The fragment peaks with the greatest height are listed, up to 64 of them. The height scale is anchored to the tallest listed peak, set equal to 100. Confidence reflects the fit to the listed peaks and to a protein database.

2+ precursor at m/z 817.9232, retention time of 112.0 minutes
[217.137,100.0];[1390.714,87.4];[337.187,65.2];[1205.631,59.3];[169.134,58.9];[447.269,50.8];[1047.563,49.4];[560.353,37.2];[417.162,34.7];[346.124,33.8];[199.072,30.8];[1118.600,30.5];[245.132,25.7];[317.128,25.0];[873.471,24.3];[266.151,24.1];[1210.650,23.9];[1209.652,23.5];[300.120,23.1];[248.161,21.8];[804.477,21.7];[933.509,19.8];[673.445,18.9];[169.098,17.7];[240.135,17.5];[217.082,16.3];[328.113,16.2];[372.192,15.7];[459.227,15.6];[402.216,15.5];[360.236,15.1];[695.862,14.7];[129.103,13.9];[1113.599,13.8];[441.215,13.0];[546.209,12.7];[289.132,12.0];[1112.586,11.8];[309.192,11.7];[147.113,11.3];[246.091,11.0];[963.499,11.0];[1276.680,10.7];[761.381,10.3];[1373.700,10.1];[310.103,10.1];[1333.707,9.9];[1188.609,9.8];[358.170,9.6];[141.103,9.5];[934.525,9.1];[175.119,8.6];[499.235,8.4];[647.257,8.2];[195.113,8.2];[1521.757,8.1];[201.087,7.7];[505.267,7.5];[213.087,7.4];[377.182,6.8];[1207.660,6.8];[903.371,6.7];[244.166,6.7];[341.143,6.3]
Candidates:
  IMGGASANEMLLSGRK (0.99)
Modifications: none | Formula: C67H119N21O22S2 | Monoisotopic mass: 1633.8280 Da | Precursor error: +2.4 ppm | Measured neutral mass: 1633.832 Da | Residues the ladder does not order: N8-E9, M10-L11, G14-R15
Fragment annotation:
| m/z | ion |
|---|---|
| 147.113 | y1+ +K |
| 360.236 | y3+ +GR |
| 447.269 | y4+ +S |
| 560.353 | y5+ +L |
| 804.477 | y7+ +ML |
| 1047.563 | y9+ +NE |
| 1118.600 | y10+ +A |
| 1205.631 | y11+ +S |
| 1276.680 | y12+ +A |
| 1390.714 | y14+ +GG |
| 695.862 | y14++ |
| 1521.757 | y15+ +M |
| 761.381 | y15++ |
| 245.132 | b2+ +IM |
| 129.103 | y1-H2O+ |
| 1188.609 | y11-NH3+ |
| 1373.700 | y14-NH3+ |
| 499.235 | b6-H2O+ |
| 217.137 | a2+ |
| 246.091 | int(MGG) |
| 317.128 | int(MGGA) |

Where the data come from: Sample species: Homo sapiens. Sample conditions: strain: HEK293T; material: cells; method: Q Exactive, data-dependent MS/MS. Proteolytic enzyme: trypsin. MS2 fragmentation method: HCD.